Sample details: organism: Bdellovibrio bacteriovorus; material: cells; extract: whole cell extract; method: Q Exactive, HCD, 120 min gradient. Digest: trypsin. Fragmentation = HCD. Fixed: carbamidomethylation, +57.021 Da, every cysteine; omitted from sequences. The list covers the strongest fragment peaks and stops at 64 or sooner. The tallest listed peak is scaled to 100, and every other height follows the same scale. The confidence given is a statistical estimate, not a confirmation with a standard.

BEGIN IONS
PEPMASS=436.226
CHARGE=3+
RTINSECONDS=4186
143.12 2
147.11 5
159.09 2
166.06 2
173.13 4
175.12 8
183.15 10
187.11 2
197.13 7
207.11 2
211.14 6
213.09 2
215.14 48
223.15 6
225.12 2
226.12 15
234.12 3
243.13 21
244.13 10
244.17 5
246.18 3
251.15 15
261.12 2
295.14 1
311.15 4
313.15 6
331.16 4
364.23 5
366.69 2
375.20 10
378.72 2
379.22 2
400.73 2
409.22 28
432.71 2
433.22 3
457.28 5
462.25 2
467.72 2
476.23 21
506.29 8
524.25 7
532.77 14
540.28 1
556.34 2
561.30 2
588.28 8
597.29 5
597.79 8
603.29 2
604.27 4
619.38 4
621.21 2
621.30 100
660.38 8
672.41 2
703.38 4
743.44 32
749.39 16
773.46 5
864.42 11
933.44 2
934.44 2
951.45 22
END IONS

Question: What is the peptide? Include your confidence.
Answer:
  IEISDKPDFSR: confident, 99%

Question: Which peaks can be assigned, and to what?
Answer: 621.30 y5, 215.14 a2, 409.22 y3, 951.45 y8, 243.13 b2, 476.23 y8++, 749.39 y6, 532.77 y9++, 864.42 y7, 244.13 internal DK, 375.20 y6++, 588.28 y10-H2O++, 175.12 y1, 597.79 y10++ M+1, 524.25 y4, 313.15 internal SDK-H2O, 597.29 y10++, 311.15 y5++, 331.16 internal SDK, 604.27 y5-NH3, 213.09 internal PD, 225.12 b2-H2O, 603.29 y5-H2O, 432.71 y7++, 366.69 y6-NH3++, 933.44 y8-H2O

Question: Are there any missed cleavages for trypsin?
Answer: No.